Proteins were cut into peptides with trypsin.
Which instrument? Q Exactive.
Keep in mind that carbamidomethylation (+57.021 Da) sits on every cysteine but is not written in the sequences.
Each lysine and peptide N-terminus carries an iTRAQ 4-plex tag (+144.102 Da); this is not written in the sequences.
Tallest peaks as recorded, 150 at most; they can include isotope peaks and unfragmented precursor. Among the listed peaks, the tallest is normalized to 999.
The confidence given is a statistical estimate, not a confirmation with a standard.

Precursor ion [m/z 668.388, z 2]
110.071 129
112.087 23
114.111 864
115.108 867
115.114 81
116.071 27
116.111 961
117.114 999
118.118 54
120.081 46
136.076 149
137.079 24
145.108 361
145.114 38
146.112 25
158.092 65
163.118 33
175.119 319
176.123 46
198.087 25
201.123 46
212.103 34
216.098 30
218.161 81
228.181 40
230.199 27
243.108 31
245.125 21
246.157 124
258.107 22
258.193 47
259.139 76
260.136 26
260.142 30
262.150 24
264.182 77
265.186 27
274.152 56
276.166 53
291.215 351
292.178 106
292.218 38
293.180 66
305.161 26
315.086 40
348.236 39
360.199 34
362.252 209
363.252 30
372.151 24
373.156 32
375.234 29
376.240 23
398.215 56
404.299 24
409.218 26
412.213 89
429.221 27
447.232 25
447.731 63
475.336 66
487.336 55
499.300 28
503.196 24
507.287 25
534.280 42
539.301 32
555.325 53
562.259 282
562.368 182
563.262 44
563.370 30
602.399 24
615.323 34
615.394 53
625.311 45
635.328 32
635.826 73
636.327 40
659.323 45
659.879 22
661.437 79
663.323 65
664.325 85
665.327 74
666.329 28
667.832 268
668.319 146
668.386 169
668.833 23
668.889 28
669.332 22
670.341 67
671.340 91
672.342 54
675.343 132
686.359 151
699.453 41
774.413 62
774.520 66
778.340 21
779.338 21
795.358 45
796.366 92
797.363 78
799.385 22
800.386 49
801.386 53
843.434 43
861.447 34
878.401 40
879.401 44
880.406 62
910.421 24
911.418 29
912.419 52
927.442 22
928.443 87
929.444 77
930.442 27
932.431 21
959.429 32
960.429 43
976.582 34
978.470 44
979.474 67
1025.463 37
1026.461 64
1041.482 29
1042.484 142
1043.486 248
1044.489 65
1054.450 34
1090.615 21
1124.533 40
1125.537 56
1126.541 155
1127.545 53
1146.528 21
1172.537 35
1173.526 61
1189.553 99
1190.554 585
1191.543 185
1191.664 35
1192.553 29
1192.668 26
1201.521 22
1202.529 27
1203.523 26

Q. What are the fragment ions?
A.
m/z 291.215: y1
m/z 362.252: y2
m/z 475.336: y3
m/z 562.368: y4
m/z 661.437: y5
m/z 774.520: y6
m/z 976.582: y8
m/z 1090.615: y9
m/z 246.157: b1
m/z 360.199: b2
m/z 447.232: b3
m/z 562.259: b4
m/z 675.343: b5
m/z 774.413: b6
m/z 861.447: b7
m/z 429.221: b3-H2O
m/z 843.434: b7-H2O
m/z 218.161: a1
m/z 659.879: parent-NH3++
m/z 668.386: parent++
m/z 145.108: tag ion
m/z 114.111: reporter
m/z 115.108: reporter
m/z 115.114: reporter
m/z 116.111: reporter
m/z 117.114: reporter
m/z 118.118: reporter isotope
m/z 146.112: tag ion isotope
m/z 292.218: y1 isotope
m/z 363.252: y2 isotope
m/z 563.262: b4 isotope
m/z 563.370: y4 isotope
m/z 668.889: parent++ isotope

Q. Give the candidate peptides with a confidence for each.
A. TNSDLVSLAK (secure, 99%)

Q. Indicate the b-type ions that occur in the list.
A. b1, b2, b3, b4, b5, b6 and b7.

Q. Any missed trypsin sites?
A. No missed sites.

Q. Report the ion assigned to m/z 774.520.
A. m/z 774.520: y6, the last 6 residues (LVSLAK), charge 1+.